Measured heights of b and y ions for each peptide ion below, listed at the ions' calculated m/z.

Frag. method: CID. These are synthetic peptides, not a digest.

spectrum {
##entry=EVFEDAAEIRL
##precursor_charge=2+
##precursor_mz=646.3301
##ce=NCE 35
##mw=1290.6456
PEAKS
  add_peak(229.118, 11.0) <b_2>
  add_peak(288.203, 74.0) <y_2>
  add_peak(376.187, 4.0) <b_3>
  add_peak(401.287, 47.0) <y_3>
  add_peak(458.740, 2.0) <y_8^2>
  add_peak(505.229, 8.0) <b_4>
  add_peak(530.330, 69.0) <y_4>
  add_peak(532.275, 48.0) <y_9^2>
  add_peak(580.783, 100.0) <b_10^2>
  add_peak(581.809, 31.0) <y_10^2>
  add_peak(601.367, 53.0) <y_5>
  add_peak(620.256, 8.0) <b_5>
  add_peak(672.404, 33.0) <y_6>
  add_peak(691.293, 12.0) <b_6>
  add_peak(762.330, 16.0) <b_7>
  add_peak(787.431, 38.0) <y_7>
  add_peak(891.373, 18.0) <b_8>
  add_peak(916.473, 23.0) <y_8>
  add_peak(1004.457, 35.0) <b_9>
  add_peak(1063.542, 36.0) <y_9>
}

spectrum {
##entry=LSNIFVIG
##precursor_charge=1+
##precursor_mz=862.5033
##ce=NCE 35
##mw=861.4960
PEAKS
  add_peak(315.166, 2.0) <b_3>
  add_peak(428.250, 4.0) <b_4>
  add_peak(435.260, 2.0) <y_4>
  add_peak(548.344, 1.0) <y_5>
  add_peak(575.319, 11.0) <b_5>
  add_peak(674.387, 81.0) <b_6>
  add_peak(787.471, 100.0) <b_7>
}

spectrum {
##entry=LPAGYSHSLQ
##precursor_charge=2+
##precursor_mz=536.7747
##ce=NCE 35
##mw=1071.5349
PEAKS
  add_peak(211.144, 9.0) <b_2>
  add_peak(260.160, 5.0) <y_2>
  add_peak(282.181, 4.0) <b_3>
  add_peak(286.145, 2.0) <y_5^2>
  add_peak(339.203, 3.0) <b_4>
  add_peak(347.193, 3.0) <y_3>
  add_peak(363.682, 3.0) <b_7^2>
  add_peak(407.198, 12.0) <b_8^2>
  add_peak(431.706, 8.0) <y_8^2>
  add_peak(463.740, 11.0) <b_9^2>
  add_peak(480.233, 100.0) <y_9^2>
  add_peak(484.251, 7.0) <y_4>
  add_peak(502.266, 10.0) <b_5>
  add_peak(571.283, 9.0) <y_5>
  add_peak(589.298, 1.0) <b_6>
  add_peak(726.357, 9.0) <b_7>
  add_peak(734.347, 6.0) <y_6>
  add_peak(791.368, 16.0) <y_7>
  add_peak(813.389, 13.0) <b_8>
  add_peak(862.405, 29.0) <y_8>
  add_peak(926.473, 34.0) <b_9>
  add_peak(959.458, 6.0) <y_9>
}

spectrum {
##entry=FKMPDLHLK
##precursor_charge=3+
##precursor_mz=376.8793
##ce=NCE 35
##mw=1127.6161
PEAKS
  add_peak(147.113, 2.0) <y_1>
  add_peak(199.132, 4.0) <y_3^2>
  add_peak(255.674, 100.0) <y_4^2>
  add_peak(260.197, 6.0) <y_2>
  add_peak(276.171, 12.0) <b_2>
  add_peak(310.149, 6.0) <b_5^2>
  add_peak(313.187, 1.0) <y_5^2>
  add_peak(361.713, 15.0) <y_6^2>
  add_peak(366.691, 2.0) <b_6^2>
  add_peak(397.256, 10.0) <y_3>
  add_peak(407.211, 7.0) <b_3>
  add_peak(427.234, 39.0) <y_7^2>
  add_peak(435.221, 5.0) <b_7^2>
  add_peak(491.281, 20.0) <y_8^2>
  add_peak(510.340, 5.0) <y_4>
  add_peak(619.291, 30.0) <b_5>
  add_peak(625.367, 3.0) <y_5>
  add_peak(722.420, 13.0) <y_6>
}

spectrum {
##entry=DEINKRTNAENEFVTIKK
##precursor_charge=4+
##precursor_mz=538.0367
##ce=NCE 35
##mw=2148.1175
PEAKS
  add_peak(245.077, 8.0) <b_2>
  add_peak(275.208, 4.0) <y_2>
  add_peak(294.708, 5.0) <y_5^2>
  add_peak(358.161, 1.0) <b_3>
  add_peak(368.242, 10.0) <y_6^2>
  add_peak(369.873, 1.0) <y_9^3>
  add_peak(388.292, 6.0) <y_3>
  add_peak(391.195, 2.0) <b_10^3>
  add_peak(429.227, 2.0) <b_7^2>
  add_peak(465.249, 2.0) <y_12^3>
  add_peak(472.204, 8.0) <b_4>
  add_peak(486.249, 2.0) <b_8^2>
  add_peak(489.340, 57.0) <y_4>
  add_peak(517.283, 4.0) <y_13^3>
  add_peak(521.767, 6.0) <b_9^2>
  add_peak(559.981, 2.0) <y_14^3>
  add_peak(586.289, 14.0) <b_10^2>
  add_peak(588.408, 38.0) <y_5>
  add_peak(589.824, 13.0) <y_10^2>
  add_peak(597.995, 6.0) <y_15^3>
  add_peak(600.299, 1.0) <b_5>
  add_peak(635.690, 20.0) <y_16^3>
  add_peak(643.310, 21.0) <b_11^2>
  add_peak(646.846, 2.0) <y_11^2>
  add_peak(668.345, 3.0) <b_17^3>
  add_peak(678.704, 3.0) <y_17^3>
  add_peak(707.831, 100.0) <b_12^2>
  add_peak(735.476, 10.0) <y_6>
  add_peak(781.366, 44.0) <b_13^2>
  add_peak(830.900, 5.0) <b_14^2>
  add_peak(864.519, 1.0) <y_7>
  add_peak(881.424, 3.0) <b_15^2>
  add_peak(937.966, 3.0) <b_16^2>
}